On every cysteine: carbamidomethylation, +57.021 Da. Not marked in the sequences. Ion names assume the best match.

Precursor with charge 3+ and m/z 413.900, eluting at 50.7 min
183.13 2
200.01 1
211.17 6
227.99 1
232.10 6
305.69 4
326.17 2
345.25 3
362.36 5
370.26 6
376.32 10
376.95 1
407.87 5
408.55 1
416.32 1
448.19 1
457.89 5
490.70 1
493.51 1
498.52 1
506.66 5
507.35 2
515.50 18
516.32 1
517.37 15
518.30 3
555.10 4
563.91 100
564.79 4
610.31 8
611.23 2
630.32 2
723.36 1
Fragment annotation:
232.10,y2
345.25,y3
517.37,y5
457.89,y8++
515.50,y9++
563.91,y10++
376.32,y10+++
211.17,b2
326.17,b3
610.31,b5
723.36,b6
362.36,b6++
183.13,a2
407.87,p-H2O+++
518.30,y5 isotope
611.23,b5 isotope
Peptide matches:
  IPDFHLTALGR | 0.99
PTMs: none | Molecular formula: C57H90N16O15 | Theoretical neutral mass: 1238.6772 Da | Cleavages seen: 7 of 10 | Measured neutral mass: 1238.678 Da

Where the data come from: Taxonomy: Cutibacterium granulosum DSM 20700. Enzyme used for proteolysis: trypsin. Acquisition details: instrument Orbitrap Fusion Lumos, fragmentation CID. The fragment scans are low resolution (about ±0.5 m/z).